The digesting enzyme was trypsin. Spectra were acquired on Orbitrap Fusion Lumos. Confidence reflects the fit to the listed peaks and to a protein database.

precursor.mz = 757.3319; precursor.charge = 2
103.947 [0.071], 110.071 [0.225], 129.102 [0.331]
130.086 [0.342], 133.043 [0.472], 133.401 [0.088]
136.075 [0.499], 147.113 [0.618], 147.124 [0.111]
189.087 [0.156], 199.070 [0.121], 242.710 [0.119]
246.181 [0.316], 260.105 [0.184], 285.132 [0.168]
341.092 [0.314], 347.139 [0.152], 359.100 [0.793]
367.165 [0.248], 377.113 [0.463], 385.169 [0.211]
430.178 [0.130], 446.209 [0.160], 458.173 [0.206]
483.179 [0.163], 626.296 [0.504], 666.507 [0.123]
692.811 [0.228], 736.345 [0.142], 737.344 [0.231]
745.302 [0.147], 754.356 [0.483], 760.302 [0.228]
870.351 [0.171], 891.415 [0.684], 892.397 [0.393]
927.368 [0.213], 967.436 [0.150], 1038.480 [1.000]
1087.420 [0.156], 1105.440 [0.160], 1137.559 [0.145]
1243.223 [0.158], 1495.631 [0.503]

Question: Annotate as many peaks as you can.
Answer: 147.113 is y1 +K; 246.181 is y2 +V; 626.296 is y5 +GC[Carbamidomethyl]Y; 754.356 is y6 +Q; 891.415 is y7 +H; 446.209 is y7(2+); 1038.480 is y8 +F; 1137.559 is y9 +V; 692.811 is y11(2+) +SC[Carbamidomethyl]; 377.113 is b3 +ESC[Carbamidomethyl]; 760.302 is b6 +VFH; 129.102 is y1-H2O; 130.086 is y1-NH3; 199.070 is b2-H2O; 359.100 is b3-H2O; 458.173 is b4-H2O; 870.351 is b7-H2O; 927.368 is b8-H2O; 1087.420 is b9-H2O; 189.087 is a2; 260.105 is internal C[Carbamidomethyl]V; 285.132 is internal FH; 347.139 is internal SC[Carbamidomethyl]V; 483.179 is internal HQGC[Carbamidomethyl]; 110.071 is Imm-H; 133.043 is Imm-C(cam); 136.075 is Imm-Y

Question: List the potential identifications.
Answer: ESC[Carbamidomethyl]VFHQGC[Carbamidomethyl]YVK, 99%

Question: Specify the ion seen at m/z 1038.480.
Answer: The m/z 1038.480 peak is y8, meaning the last 8 residues (FHQGCYVK), charge 1+.

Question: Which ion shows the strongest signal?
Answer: m/z 1038.480 corresponds to y8, i.e. the last 8 residues (FHQGCYVK), charge 1+.

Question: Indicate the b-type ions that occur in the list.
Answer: b3 and b6.